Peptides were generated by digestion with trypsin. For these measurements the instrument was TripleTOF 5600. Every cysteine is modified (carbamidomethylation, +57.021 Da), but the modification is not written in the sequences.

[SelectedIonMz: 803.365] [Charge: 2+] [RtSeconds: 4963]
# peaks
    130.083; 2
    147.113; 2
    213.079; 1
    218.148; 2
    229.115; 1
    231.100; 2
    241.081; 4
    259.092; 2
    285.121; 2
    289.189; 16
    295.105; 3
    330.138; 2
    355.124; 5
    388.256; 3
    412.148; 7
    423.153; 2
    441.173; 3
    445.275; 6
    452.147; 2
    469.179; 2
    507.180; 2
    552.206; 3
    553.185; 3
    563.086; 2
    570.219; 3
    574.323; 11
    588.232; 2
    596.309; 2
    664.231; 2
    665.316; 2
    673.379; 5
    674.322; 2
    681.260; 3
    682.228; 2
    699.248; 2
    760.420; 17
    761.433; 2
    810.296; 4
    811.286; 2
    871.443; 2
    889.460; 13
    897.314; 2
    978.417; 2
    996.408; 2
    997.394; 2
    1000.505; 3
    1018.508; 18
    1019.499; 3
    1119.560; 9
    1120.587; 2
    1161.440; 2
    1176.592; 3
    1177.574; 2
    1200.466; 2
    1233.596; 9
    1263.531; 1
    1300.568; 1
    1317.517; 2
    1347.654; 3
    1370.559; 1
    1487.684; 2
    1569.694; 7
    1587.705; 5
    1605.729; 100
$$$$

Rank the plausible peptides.
EENGGTEESVEGVAAK
Estimated probability: 0.99

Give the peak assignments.
147.113  y1
218.148  y2
289.189  y3
388.256  y4
445.275  y5
574.323  y6
673.379  y7
760.420  y8
889.460  y9
1018.508  y10
1119.560  y11
1176.592  y12
1233.596  y13
1347.654  y14
674.322  y14^2
259.092  b2
588.232  b6
1161.440  b11
871.443  y9-18
1000.505  y10-18
665.316  y14-18^2
241.081  b2-18
355.124  b3-18
412.148  b4-18
570.219  b6-18
699.248  b7-18
1200.466  b12-18
1370.559  b14-18
231.100  a2
1605.729  parent

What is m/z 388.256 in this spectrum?
m/z 388.256 is identified as y4, representing the last 4 residues (VAAK), charge 1+.